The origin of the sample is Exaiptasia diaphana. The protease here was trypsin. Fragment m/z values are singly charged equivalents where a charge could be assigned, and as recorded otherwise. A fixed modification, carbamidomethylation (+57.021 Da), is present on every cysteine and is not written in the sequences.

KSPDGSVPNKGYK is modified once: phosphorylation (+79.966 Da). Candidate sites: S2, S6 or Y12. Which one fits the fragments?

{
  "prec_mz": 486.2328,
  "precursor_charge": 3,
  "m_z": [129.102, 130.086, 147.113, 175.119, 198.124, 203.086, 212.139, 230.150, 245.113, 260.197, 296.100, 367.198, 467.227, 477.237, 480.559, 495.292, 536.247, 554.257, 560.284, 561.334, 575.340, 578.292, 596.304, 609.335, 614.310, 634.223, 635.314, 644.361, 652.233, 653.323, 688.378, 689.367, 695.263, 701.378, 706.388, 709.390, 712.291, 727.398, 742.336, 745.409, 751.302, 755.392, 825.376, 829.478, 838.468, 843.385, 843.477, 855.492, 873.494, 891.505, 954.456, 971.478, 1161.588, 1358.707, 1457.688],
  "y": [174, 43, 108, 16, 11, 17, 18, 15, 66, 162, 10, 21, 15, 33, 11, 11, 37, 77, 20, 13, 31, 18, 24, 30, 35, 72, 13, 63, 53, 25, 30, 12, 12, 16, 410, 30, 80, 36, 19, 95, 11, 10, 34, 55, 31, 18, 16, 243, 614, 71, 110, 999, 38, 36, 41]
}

The modification is located at S2, i.e. KS[Phospho]PDGSVPNKGYK. S2 fits b2 at 296.100 and y11 at 1161.588; the alternative, S6, fails to. Supporting ion data: b6 at 652.233, y6 at 706.388 and y11 at 1161.588. Fit: S2, not Y12.

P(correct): 99%
Ion assignments:
- 129.10: y1-H2O
- 130.09: y1-NH3
- 147.11: y1
- 198.12: b2-H3PO4
- 296.10: b2
- 367.20: y3
- 467.23: b5-H3PO4
- 480.56: p-NH3³⁺
- 495.29: y4
- 554.26: b6-H3PO4
- 560.28: int PNKGY
- 609.34: y5
- 634.22: b6-H2O
- 652.23: b6
- 653.32: b7-H3PO4
- 689.37: y6-NH3
- 706.39: y6
- 751.30: b7
- 1161.59: y11